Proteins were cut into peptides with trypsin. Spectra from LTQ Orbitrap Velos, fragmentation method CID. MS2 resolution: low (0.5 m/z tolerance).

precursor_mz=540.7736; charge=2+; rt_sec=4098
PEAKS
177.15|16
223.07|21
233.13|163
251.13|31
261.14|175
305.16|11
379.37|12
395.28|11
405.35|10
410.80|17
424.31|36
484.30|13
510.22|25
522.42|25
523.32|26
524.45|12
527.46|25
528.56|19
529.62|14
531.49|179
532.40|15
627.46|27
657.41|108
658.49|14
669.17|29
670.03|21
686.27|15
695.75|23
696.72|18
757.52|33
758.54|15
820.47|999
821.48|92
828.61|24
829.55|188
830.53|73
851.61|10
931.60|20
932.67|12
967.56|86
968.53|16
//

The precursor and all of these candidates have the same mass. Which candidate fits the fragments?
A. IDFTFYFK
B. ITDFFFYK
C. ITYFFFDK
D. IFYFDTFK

IFYFDTFK, listed as D. Counting the matched b and y ions gives 2 for A, 2 for B, 2 for C and 10 for D.

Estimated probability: 0.99
Identified fragments: y3 = 395.28; y4 = 510.22; y5 = 657.41; y6 = 820.47; y7 = 967.56; b2 = 261.14; b3 = 424.31; a2 = 233.13; y5 M+1 = 658.49; y6 M+1 = 821.48; y7 M+1 = 968.53